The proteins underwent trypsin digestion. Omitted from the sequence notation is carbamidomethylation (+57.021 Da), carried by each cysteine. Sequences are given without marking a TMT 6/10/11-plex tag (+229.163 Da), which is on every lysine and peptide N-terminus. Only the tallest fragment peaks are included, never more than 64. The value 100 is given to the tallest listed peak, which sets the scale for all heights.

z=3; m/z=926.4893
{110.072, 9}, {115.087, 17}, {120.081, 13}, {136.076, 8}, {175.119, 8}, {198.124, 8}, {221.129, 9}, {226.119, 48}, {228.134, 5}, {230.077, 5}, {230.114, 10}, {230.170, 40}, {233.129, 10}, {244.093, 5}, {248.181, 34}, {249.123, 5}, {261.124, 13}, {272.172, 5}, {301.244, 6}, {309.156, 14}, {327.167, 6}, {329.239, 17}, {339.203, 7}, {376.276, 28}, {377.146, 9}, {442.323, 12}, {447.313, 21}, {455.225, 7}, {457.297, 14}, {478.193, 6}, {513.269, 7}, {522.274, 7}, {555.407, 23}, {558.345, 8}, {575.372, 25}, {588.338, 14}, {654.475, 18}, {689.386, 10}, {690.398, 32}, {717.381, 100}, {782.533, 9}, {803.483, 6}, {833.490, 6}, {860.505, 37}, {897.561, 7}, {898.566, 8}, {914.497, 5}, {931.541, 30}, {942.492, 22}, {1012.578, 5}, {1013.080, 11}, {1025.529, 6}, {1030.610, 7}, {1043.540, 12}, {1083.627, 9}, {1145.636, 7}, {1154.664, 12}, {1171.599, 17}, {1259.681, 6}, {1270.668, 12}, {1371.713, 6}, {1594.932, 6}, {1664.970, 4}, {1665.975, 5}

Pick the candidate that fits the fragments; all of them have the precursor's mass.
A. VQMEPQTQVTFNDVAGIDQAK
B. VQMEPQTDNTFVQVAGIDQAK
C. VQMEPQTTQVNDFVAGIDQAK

Choice A, VQMEPQTQVTFNDVAGIDQAK. How many b and y ions match? 19 for A, 14 for B and 15 for C.

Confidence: very strong
Fragment ions: 120.081 is Imm-F | 198.124 is int(PQ-CO) | 221.129 is int(TF-CO) | 226.119 is int(PQ) | 228.134 is int(QV) | 230.077 is int(ND) | 230.114 is int(QT) | 230.170 is whole tag | 244.093 is int(DQ) | 249.123 is int(TF) | 301.244 is a1 | 309.156 is int(PQT-H2O) | 327.167 is int(PQT) | 329.239 is b1 | 376.276 is y1 | 377.146 is int(FND) | 447.313 is y2 | 455.225 is int(PQTQ) | 457.297 is b2 | 478.193 is int(TFND) | 558.345 is y3-NH3 | 575.372 is y3 | 588.338 is b3 | 689.386 is a4 | 690.398 is y4 | 717.381 is b4 | 803.483 is y5 | 860.505 is y6 | 914.497 is a6 | 931.541 is y7 | 942.492 is b6 | 1025.529 is b7-H2O | 1030.610 is y8 | 1043.540 is b7 | 1145.636 is y9 | 1171.599 is b8 | 1259.681 is y10 | 1270.668 is b9 | 1371.713 is b10